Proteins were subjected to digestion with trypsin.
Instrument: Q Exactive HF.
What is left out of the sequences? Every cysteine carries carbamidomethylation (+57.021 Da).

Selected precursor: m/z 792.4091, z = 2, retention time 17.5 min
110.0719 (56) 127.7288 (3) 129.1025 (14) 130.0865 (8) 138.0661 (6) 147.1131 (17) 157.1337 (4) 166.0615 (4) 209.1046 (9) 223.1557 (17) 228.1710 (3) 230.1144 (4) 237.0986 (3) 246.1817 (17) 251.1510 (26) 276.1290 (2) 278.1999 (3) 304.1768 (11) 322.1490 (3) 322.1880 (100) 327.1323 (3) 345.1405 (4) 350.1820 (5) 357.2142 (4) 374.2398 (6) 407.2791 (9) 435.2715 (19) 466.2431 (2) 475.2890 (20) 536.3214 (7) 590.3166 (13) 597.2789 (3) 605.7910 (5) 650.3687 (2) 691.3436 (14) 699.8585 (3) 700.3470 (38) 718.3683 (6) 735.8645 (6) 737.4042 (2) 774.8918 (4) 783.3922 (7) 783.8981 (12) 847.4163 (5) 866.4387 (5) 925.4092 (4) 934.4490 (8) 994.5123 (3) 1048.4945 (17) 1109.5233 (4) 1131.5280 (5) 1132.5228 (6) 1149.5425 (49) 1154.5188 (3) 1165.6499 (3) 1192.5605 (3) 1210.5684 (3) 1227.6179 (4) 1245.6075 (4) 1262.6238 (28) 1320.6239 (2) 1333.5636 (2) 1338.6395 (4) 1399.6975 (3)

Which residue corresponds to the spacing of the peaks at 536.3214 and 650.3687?
Observed 114.0473, residue mass 114.0429, matched to asparagine (N).

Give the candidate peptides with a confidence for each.
LAHLTNSEQN(deam)TQVK
Certainty: 0.99
Not ruled out: none in contention

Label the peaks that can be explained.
[(147.1131, "y1"), (246.1817, "y2"), (374.2398, "y3"), (475.2890, "y4"), (590.3166, "y5"), (718.3683, "y6"), (847.4163, "y7"), (934.4490, "y8"), (1048.4945, "y9"), (1149.5425, "y10"), (1262.6238, "y11"), (1399.6975, "y12"), (700.3470, "y12++"), (735.8645, "y13++"), (322.1880, "b3"), (435.2715, "b4"), (536.3214, "b5"), (650.3687, "b6"), (866.4387, "b8"), (1109.5233, "b10"), (1210.5684, "b11"), (605.7910, "b11++"), (1338.6395, "b12"), (129.1025, "y1-H2O"), (130.0865, "y1-NH3"), (228.1710, "y2-H2O"), (357.2142, "y3-NH3"), (1131.5280, "y10-H2O"), (1132.5228, "y10-NH3"), (1245.6075, "y11-NH3"), (691.3436, "y12-H2O++"), (304.1768, "b3-H2O"), (1192.5605, "b11-H2O"), (597.2789, "b11-NH3++"), (1320.6239, "b12-H2O"), (157.1337, "a2"), (407.2791, "a4"), (783.8981, "precursor-NH3++"), (209.1046, "int(AH)"), (223.1557, "int(HL-CO)"), (230.1144, "int(TQ)"), (251.1510, "int(HL)"), (327.1323, "int(SEQ-H2O)"), (345.1405, "int(SEQ)"), (466.2431, "int(HLTN)"), (110.0719, "Imm-H")]

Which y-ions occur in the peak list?
y1, y2, y3, y4, y5, y6, y7, y8, y9, y10, y11, y12 and y13.